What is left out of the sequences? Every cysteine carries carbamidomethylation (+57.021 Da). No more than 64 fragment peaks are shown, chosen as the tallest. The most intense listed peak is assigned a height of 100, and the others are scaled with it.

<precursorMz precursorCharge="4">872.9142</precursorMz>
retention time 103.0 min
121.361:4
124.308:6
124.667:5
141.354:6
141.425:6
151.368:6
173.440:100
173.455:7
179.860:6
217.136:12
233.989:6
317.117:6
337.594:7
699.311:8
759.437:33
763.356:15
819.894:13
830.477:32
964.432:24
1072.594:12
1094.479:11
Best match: MIEEEQKNHLSGEICEMQTEELAGNSQILK - 60% or none of these - 40%
Measured neutral mass: 3487.628 Da
Peak assignments:
mz,ion
759.437,y7
830.477,y8
964.432,b16++
763.356,b13++
819.894,b14++
1072.594,y10
217.136,a2

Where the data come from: Sample origin: Mus musculus. Recorded for this sample: material: testis lysate; treatment: SLX/SLXL1 antibody immunoprecipitation. The digestion used trypsin. Fragmentation: HCD.